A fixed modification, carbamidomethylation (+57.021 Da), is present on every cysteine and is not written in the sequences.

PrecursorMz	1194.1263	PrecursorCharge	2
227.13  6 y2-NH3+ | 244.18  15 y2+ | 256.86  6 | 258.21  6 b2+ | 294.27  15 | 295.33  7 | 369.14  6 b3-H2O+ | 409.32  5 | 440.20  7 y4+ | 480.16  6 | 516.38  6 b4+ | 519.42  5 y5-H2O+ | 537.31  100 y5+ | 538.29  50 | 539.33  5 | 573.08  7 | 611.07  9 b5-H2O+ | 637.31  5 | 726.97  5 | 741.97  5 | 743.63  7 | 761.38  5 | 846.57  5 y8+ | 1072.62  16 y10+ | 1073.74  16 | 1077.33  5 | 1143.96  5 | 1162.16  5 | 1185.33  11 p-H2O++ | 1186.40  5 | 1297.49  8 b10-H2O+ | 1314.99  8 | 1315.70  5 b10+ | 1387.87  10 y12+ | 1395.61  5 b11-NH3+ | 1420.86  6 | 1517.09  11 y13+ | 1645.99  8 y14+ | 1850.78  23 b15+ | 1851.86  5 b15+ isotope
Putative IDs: {"EKEELIEEWQ[Deamidated]PEPLVPPVPK": "95%"}
Molecular formula: C111H171N23O35 | Monoisotopic mass: 2386.2308 Da | Mass error: +3.0 ppm | Matched intensity: 60% | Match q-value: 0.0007 | Protein: Serine palmitoyltransferase 1 (SPTLC1, O15269) | Species: Homo sapiens | Observed mass: 2386.238 Da | Order taken from the database: E1-K2, W9-Q10, P11-E12, P13-V15, P17-V18, P19-K20

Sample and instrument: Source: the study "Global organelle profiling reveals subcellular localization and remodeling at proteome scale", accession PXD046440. Organisms in this study: Homo sapiens and Human coronavirus OC43. Recorded for this sample: strain: HEK293; material: cells. Digestion of the proteins employed trypsin. Acquisition details: instrument Orbitrap Fusion Lumos, fragmentation HCD. Fragments were measured at unit resolution, so match them within 0.5 m/z.